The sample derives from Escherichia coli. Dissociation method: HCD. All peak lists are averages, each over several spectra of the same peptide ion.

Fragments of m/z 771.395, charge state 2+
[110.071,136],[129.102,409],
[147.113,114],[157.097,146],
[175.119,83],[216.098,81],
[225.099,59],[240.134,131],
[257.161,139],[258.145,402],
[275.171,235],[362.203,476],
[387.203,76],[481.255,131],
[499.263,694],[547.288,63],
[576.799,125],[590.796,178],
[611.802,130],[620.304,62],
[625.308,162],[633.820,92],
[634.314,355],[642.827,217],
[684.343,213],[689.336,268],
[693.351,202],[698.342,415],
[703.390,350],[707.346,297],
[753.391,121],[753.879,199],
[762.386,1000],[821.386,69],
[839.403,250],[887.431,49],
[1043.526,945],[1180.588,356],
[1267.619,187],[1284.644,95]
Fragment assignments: 110.07 imm(H), 129.10 a2, 147.11 y1, 157.10 b2, 216.10 int SQ, 225.10 int HS, 240.13 b3-H2O, 257.16 y2-H2O, 258.15 b3, 275.17 y2, 362.20 y3, 387.20 b4-H2O, 481.26 y4-H2O, 499.26 y4, 547.29 b6, 590.80 b11++, 625.31 b12-H2O++, 633.82 y11-H2O++, 634.31 b12++, 642.83 y11++, 684.34 y12-H2O++, 689.34 b13-H2O++, 693.35 y12++, 698.34 b13++, 703.39 b7, 762.39 p-H2O++, 821.39 y7-H2O, 839.40 y7, 1043.53 b10, 1180.59 b11, 1267.62 b12, 1284.64 y11
Peptide: GVTFAARPQDHSQK (prob. 99%)
Theoretical neutral mass: 1540.7746 Da
Bond coverage: 8 of 13
Residues the ladder does not order: G1-V2, F4-A6, P8-D10